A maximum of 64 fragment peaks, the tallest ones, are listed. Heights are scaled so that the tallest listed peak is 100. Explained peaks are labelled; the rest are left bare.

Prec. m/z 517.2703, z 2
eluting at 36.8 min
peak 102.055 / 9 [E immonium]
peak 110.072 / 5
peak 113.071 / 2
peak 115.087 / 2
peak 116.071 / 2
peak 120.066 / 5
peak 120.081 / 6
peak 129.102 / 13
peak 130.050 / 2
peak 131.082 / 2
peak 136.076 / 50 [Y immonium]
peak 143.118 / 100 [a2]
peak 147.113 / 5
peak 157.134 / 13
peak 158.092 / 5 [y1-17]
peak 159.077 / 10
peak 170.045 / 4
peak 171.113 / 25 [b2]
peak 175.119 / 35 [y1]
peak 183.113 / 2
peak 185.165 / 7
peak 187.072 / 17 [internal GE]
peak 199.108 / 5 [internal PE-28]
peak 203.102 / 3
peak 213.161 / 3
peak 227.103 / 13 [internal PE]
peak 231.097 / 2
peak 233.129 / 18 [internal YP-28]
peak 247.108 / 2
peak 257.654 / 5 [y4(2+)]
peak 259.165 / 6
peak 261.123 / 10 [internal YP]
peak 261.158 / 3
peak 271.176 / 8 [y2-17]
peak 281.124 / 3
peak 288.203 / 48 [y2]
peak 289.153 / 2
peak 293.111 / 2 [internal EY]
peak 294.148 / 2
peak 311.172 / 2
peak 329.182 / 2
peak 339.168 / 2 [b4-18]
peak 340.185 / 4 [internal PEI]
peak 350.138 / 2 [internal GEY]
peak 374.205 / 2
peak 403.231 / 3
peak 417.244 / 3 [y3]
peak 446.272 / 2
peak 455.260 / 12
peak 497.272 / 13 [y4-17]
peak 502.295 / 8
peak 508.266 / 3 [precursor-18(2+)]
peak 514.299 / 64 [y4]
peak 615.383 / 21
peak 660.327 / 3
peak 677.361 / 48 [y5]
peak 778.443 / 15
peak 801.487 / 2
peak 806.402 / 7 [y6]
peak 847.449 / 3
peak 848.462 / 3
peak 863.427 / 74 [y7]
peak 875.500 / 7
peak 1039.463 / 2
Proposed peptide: GLGEYPEIR
Match probability: 0.99
Monoisotopic mass: 1032.5240 Da
Bonds covered: 7 of 8
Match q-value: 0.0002
Protein match: Cobalt chelatase (cbiK, S5ZZG8)
Location: 245-253
Observed mass: 1032.526 Da
Probably mixed in: GTPYLVVER (2+, m/z 517.29): 159.077 = b2, 403.231 = y3, 502.295 = y4, 615.383 = y5, 778.443 = y6, 875.500 = y7

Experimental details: Sample details: organism: Treponema pedis; material: cell pellet. The sample was digested using trypsin. Spectrometer: Q Exactive.